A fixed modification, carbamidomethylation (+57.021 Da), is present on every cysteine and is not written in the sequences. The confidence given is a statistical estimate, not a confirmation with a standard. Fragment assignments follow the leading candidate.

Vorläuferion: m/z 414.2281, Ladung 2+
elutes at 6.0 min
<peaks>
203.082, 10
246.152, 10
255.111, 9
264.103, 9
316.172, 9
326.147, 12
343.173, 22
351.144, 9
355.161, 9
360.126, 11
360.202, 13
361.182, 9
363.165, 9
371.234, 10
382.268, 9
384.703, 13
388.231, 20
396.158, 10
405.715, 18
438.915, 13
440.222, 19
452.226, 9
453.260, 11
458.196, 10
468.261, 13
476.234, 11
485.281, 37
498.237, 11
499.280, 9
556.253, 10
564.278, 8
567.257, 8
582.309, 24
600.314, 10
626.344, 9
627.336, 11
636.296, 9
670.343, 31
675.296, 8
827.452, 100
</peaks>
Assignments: 246.15 y2+, 388.23 y4+, 485.28 y5+, 600.31 y6+, 343.17 b3+, 440.22 b4+, 582.31 b6+, 468.26 y5-NH3+, 326.15 b3-NH3+, 564.28 b6-H2O+, 405.72 precursor-NH3++, 827.45 precursor+, 355.16 DPAA internal
Sequences that fit:
1. ARDPAAAR (confidence 0.98)
Modifications: none; Calculated monoisotopic mass: 826.4409 Da; Precursor error: +0.8 ppm; Bond coverage: 4 of 7; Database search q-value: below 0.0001; Protein match: GntR-family transcriptional regulator (CCNA_02904, A0A0H3CAZ4); Position in protein: 199-206; Taxon: Caulobacter vibrioides; Residues whose order the peaks leave open: A1-R2, A7-R8

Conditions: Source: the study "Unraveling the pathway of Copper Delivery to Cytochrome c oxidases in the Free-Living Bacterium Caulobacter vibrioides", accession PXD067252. In terms of species, the sample is from Caulobacter vibrioides NA1000. Experimental condition: strain: NA1000; material: whole cells. The proteins underwent trypsin digestion. Instrument for these spectra: timsTOF Pro.